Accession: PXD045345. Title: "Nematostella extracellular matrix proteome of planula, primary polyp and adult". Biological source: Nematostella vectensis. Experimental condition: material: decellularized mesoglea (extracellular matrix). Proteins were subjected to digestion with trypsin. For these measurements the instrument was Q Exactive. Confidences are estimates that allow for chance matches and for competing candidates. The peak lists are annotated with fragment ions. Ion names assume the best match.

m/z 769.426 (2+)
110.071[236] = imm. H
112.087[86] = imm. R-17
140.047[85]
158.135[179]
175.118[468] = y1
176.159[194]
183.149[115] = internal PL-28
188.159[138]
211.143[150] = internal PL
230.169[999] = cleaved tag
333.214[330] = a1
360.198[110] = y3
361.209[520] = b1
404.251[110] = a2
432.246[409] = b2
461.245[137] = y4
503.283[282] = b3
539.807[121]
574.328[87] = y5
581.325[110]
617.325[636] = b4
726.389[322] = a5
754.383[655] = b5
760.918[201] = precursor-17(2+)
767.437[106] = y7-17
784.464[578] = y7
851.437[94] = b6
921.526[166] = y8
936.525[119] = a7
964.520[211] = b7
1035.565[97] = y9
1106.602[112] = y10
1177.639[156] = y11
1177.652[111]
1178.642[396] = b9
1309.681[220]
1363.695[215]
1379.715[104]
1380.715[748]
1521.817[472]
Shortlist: {"(tmt)-MAANHPLLTGQR": "99%"}
Mods: a TMT 6/10/11-plex tag on the N-terminus
Formula: C63[13C]4H113N20[15N]O18S
Theoretical neutral mass: 1536.8398 Da
Share of listed intensity explained: 75%
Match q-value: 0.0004
From protein: H(+)-transporting two-sector ATPase (NEMVEDRAFT_v1g246966, A7SRN1)
Location: 219-230
Species: Nematostella vectensis
Observed mass: 1536.837 Da
Order taken from the database: G10-Q11